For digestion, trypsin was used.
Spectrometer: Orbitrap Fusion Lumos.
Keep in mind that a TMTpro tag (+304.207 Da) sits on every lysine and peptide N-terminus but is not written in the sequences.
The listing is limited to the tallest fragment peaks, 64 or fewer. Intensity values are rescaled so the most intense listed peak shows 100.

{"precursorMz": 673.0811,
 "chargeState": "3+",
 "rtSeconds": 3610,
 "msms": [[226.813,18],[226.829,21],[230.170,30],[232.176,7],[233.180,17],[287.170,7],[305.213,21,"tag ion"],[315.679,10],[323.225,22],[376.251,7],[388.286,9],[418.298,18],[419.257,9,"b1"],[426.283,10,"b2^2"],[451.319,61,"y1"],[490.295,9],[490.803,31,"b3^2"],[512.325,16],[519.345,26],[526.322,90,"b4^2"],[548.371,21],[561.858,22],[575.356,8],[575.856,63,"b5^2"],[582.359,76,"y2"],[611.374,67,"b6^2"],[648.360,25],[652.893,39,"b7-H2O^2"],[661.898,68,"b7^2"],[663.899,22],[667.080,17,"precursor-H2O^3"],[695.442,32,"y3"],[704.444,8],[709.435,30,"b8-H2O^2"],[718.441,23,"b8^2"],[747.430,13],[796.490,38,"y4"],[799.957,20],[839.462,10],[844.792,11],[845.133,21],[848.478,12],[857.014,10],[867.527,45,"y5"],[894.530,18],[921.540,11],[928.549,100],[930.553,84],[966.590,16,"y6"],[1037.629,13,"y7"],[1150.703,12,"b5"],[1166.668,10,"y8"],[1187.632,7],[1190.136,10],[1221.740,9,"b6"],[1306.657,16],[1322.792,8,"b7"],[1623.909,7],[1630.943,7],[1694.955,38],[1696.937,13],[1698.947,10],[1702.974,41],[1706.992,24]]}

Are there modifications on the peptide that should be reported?
No, nothing to report.

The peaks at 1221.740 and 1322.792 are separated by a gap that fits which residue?
The gap comes to 101.052. The residue that fits is threonine (T), residue mass 101.048.

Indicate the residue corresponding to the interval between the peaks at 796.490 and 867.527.
Peak-to-peak difference 71.037; matches alanine (A), residue mass 71.037.

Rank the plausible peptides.
NKEAVATIMK, probability 99%

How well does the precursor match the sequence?
Theoretical m/z 673.0814; mass error -0.4 ppm.